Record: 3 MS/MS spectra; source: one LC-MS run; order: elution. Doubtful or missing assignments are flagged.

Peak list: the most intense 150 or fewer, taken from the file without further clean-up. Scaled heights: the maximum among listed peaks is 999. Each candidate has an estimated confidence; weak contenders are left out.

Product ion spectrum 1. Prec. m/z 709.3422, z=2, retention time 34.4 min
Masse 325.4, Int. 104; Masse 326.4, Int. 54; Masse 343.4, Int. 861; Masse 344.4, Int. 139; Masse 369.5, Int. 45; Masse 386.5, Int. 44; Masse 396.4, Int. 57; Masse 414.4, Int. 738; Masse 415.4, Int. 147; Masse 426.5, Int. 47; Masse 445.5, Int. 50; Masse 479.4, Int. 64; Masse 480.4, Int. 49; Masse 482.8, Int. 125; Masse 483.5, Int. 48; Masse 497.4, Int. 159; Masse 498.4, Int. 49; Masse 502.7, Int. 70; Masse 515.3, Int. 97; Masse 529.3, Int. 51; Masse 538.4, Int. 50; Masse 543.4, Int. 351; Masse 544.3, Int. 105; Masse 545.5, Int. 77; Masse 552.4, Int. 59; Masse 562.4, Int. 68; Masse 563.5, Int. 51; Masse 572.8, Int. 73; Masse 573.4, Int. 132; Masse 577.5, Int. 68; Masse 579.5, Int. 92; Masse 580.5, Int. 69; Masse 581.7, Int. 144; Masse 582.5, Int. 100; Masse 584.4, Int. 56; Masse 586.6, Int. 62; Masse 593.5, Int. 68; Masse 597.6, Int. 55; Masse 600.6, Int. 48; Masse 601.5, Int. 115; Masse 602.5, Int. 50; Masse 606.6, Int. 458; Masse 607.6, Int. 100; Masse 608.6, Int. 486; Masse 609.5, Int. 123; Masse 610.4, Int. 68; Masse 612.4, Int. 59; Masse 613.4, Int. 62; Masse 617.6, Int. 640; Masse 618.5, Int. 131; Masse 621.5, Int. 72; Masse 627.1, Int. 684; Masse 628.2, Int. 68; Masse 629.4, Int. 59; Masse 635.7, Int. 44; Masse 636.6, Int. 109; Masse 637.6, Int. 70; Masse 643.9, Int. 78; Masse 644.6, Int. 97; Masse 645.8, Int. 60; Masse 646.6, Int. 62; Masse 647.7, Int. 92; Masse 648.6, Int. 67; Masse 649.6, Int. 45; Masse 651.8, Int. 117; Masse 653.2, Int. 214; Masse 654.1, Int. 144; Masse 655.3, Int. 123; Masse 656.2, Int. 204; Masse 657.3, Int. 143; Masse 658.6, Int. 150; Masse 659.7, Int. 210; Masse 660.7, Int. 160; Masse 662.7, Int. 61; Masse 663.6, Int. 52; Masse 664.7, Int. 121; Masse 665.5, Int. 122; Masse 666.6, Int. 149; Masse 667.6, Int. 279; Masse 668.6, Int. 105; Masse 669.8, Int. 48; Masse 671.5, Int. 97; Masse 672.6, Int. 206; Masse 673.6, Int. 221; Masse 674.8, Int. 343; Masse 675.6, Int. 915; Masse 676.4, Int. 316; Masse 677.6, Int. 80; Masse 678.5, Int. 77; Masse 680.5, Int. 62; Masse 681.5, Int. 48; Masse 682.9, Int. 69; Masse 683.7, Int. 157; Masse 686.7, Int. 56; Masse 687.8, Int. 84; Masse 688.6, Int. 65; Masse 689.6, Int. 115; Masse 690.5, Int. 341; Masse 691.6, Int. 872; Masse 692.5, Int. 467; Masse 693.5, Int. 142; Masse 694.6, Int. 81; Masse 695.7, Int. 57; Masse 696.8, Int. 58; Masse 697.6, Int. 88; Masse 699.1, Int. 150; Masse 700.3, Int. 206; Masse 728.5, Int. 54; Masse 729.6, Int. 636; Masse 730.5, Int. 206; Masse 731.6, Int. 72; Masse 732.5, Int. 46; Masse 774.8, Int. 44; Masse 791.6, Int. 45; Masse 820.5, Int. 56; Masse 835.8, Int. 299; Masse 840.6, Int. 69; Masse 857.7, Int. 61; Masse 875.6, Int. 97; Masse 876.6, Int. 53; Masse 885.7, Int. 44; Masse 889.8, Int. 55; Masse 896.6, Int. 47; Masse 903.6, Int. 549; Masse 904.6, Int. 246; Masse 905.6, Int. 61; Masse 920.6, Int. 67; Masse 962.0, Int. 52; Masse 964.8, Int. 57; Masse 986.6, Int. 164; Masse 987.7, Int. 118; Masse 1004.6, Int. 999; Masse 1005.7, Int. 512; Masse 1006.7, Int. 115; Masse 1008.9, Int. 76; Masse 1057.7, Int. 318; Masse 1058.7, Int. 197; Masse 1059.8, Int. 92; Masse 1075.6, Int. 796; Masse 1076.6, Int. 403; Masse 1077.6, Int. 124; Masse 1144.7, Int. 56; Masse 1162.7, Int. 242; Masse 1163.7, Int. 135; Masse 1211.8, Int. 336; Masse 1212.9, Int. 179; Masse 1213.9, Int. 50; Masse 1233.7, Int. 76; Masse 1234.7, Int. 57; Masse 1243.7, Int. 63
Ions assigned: 325.4 b4-H2O+ or y3-H2O+, 343.4 y3+ or b4+, 386.5 a5+, 414.4 y4+ or b5+, 497.4 b6-H2O+, 515.3 b6+, 543.4 y5+, 544.3 y5+ 13C, 617.6 y12++, 653.2 y13++, 675.6 b7+, 676.4 b7+ 13C, 700.3 precursor-H2O++, 732.5 b8+, 875.6 b9+, 876.6 b9+ 13C, 903.6 y8+, 904.6 y8+ 13C, 986.6 b10-H2O+ or y9-H2O+, 1004.6 y9+, 1005.7 y9+ 13C, 1075.6 y10+, 1076.6 y10+ 13C, 1162.7 y11+, 1163.7 y11+ 13C, 1233.7 y12+, 1234.7 y12+ 13C, 1243.7 b13+
Best candidate: IAASATC[Carbamidomethyl]GE[Methyl]EAPAR, more likely than not, 70%
Measured neutral mass: 1416.670 Da

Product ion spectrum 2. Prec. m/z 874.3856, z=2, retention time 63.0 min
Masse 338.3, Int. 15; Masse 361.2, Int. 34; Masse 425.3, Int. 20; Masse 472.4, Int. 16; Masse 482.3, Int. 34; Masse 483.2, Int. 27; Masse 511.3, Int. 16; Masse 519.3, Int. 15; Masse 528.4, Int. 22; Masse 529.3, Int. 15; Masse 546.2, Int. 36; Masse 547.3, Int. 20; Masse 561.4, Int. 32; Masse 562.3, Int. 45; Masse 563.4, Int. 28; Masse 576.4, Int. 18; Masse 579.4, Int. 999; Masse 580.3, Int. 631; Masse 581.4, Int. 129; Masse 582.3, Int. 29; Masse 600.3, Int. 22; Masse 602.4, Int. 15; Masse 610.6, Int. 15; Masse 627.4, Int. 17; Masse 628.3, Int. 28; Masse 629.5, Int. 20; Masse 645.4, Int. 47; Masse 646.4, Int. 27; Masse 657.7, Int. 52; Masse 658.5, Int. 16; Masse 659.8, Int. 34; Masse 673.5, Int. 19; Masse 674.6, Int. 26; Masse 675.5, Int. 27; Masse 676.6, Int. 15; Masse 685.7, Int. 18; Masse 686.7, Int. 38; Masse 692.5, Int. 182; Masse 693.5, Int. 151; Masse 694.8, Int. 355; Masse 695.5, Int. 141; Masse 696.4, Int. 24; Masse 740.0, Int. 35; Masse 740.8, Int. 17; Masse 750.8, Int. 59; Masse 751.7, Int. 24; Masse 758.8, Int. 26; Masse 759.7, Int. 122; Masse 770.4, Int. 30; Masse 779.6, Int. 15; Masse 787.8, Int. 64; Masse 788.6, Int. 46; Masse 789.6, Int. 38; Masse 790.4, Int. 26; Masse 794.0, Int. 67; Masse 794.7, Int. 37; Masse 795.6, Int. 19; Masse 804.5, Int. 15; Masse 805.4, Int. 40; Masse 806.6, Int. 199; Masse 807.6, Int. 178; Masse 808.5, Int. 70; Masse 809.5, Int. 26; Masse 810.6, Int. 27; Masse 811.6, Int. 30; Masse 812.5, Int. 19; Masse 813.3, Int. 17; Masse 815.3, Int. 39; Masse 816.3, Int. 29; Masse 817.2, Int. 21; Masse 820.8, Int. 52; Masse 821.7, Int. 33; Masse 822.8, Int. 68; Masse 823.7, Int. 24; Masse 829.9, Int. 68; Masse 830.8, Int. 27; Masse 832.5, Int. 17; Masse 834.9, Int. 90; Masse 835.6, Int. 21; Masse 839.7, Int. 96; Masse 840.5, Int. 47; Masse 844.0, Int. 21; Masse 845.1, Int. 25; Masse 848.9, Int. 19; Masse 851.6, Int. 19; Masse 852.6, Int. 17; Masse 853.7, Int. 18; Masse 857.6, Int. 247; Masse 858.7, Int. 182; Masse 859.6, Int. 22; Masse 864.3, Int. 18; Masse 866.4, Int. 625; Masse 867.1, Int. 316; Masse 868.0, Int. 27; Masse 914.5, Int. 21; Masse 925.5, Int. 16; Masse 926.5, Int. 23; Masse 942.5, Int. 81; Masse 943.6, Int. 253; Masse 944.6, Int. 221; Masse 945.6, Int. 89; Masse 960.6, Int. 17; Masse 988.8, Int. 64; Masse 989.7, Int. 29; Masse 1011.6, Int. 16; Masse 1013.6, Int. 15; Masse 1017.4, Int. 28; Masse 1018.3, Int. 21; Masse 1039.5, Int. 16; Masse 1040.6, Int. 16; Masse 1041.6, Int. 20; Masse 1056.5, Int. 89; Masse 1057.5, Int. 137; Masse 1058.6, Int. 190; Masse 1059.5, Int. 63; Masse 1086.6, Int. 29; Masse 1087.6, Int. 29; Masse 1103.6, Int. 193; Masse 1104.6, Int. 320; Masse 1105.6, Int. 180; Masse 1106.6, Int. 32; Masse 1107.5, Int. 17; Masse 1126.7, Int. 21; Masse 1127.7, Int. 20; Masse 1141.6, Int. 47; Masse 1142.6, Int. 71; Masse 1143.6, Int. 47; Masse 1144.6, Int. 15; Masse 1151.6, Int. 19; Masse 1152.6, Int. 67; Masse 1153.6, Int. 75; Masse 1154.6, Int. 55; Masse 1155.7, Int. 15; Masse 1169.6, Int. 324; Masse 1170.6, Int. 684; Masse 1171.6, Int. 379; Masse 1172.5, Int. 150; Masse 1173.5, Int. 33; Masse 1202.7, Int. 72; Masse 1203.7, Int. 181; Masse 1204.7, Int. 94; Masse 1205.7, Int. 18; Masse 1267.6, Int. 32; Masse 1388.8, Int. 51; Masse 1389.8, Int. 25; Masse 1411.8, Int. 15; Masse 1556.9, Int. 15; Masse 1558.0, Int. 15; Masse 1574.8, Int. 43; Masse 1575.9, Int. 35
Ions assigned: 361.2 b3+, 425.3 y3+, 482.3 y4+, 528.4 b5-H2O+, 546.2 b5+, 561.4 y5-H2O+, 579.4 y5+, 628.3 b6-NH3+, 645.4 b6+, 674.6 y6-H2O+, 692.5 y6+, 694.8 y12++, 805.4 b7+, 806.6 y7+, 914.5 a8+, 926.5 y8-NH3+, 942.5 b8+, 943.6 y8+, 1056.5 b9+, 1086.6 y9-NH3+, 1103.6 y9+, 1141.6 a10+, 1152.6 b10-NH3+, 1169.6 b10+, 1202.7 y10+
Best candidate: C[Propionamide]GEGQVC[Carbamidomethyl]HNLPGSYR, more likely than not, 70%
Measured neutral mass: 1746.757 Da

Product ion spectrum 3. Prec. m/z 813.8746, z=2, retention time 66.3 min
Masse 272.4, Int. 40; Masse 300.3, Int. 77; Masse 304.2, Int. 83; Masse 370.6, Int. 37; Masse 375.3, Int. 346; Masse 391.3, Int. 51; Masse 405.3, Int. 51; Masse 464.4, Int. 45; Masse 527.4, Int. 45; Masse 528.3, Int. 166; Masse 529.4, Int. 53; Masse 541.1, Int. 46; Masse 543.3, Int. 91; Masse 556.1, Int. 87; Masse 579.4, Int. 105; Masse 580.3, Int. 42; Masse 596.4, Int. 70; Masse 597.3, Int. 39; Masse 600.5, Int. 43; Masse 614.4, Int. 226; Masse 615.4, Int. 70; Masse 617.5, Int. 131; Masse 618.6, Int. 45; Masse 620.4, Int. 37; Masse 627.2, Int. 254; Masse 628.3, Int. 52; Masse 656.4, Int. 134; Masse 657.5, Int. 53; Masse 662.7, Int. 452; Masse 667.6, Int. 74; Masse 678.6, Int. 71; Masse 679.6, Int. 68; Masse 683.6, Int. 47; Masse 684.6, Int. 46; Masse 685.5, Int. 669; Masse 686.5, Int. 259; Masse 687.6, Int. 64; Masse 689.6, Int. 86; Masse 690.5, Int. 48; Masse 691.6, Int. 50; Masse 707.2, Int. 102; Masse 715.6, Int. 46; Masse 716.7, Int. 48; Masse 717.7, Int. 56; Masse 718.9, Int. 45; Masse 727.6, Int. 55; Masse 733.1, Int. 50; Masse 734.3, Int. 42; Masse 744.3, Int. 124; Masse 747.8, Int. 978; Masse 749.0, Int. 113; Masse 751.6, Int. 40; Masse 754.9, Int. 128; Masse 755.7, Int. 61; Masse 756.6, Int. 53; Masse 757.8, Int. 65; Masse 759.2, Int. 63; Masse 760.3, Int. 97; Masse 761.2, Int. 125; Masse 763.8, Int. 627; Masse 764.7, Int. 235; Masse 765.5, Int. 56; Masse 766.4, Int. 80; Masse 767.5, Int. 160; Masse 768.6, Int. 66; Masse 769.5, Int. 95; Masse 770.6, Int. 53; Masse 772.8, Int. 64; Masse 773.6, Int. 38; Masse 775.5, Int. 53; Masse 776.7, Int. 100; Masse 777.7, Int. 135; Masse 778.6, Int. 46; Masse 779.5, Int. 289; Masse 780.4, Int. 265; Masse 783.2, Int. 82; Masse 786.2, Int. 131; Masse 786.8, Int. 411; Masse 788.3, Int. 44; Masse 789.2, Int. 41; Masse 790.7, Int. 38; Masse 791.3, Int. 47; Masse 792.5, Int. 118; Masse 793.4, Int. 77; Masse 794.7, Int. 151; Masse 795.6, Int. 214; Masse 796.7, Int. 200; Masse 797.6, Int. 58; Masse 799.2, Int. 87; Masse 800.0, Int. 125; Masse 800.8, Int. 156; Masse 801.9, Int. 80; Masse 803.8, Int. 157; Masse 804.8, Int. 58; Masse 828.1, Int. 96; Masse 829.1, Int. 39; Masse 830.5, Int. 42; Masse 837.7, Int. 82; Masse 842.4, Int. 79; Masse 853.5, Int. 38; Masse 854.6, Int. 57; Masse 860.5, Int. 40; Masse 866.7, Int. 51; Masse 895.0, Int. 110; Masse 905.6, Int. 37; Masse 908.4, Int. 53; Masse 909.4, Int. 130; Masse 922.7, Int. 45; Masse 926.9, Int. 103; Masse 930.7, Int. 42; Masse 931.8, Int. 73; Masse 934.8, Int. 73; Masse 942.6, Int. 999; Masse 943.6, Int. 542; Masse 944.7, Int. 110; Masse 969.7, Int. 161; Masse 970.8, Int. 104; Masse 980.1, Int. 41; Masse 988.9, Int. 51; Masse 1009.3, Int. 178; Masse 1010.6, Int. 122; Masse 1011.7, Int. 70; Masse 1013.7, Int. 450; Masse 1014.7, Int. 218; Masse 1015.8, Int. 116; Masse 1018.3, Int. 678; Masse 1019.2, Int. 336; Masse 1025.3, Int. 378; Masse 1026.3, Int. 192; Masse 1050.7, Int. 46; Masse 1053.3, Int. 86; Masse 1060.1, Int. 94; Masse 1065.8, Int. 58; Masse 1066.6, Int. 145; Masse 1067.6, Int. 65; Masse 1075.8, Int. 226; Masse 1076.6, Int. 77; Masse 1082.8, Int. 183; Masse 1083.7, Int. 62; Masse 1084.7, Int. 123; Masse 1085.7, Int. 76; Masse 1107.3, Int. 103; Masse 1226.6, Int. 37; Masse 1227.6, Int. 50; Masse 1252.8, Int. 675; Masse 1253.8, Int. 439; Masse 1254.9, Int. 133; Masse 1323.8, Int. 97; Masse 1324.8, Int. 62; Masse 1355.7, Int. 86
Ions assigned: 272.4 y2+, 304.2 b2+, 375.3 b3+, 543.3 b5+, 596.4 b6-H2O+, 614.4 b6+, 615.4 b6+ 13C, 617.5 y5+, 618.6 y5+ 13C, 627.2 y12++, 662.7 y13++, 685.5 b7+, 686.5 b7+ 13C, 942.6 y8+, 943.6 y8+ 13C, 1010.6 b10+, 1011.7 b10+ 13C, 1013.7 y9+, 1014.7 y9+ 13C, 1066.6 y10-H2O+, 1084.7 y10+, 1085.7 y10+ 13C, 1226.6 b12+, 1252.8 y12+, 1253.8 y12+ 13C, 1323.8 y13+, 1324.8 y13+ 13C, 1355.7 b13+
Best candidate: C[Propionamide]EAPAAAPEVSEEPR, about even, 50%
Measured neutral mass: 1625.735 Da

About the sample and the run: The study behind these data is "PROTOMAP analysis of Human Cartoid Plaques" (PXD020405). The sample was prepared from Homo sapiens. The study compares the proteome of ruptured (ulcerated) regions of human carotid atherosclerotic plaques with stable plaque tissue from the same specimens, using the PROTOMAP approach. Sample details: material: carotid atherosclerotic plaque tissue; clinical group: carotid atherosclerosis; method: SDS-PAGE in-gel tryptic digest, label-free LC-MS/MS; fraction: gel band 2. enzyme=trypsin. Method used for fragmentation: CID. Fragment tolerance: 0.5 m/z.